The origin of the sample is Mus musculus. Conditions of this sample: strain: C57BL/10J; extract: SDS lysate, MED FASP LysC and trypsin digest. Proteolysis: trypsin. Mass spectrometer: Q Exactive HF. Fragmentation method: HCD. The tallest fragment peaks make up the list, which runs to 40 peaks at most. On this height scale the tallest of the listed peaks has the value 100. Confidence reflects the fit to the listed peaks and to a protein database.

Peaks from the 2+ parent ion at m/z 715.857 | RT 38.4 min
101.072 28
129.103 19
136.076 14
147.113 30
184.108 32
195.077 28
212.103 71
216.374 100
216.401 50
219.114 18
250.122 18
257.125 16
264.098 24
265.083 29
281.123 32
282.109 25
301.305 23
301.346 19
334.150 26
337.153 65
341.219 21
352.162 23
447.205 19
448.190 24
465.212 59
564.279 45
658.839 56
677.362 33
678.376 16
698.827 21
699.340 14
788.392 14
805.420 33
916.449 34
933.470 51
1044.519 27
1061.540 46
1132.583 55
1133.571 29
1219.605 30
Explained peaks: 101.072 immonium Q | 129.103 y1-H2O | 147.113 y1 | 184.108 a2 | 195.077 b2-NH3 | 212.103 b2 | 250.122 y2 | 257.125 int QQ | 281.123 b3-H2O | 282.109 b3-NH3 | 337.153 y3 | 341.219 int QLV | 352.162 b4-H2O | 447.205 y4-H2O | 448.190 y4-NH3 | 465.212 y4 | 564.279 y5 | 658.839 y12++ | 677.362 y6 | 788.392 y7-NH3 | 805.420 y7 | 916.449 y8-NH3 | 933.470 y8 | 1044.519 y9-NH3 | 1061.540 y9 | 1132.583 y10 | 1219.605 y11
Interpretation: NPSAQQQLVQSCK
Confidence: 99%
Other contenders: none in contention
Modifications: none | Formula: C58H99N19O21S | Theoretical neutral mass: 1429.6984 Da | Order not fixed by the main ion series: none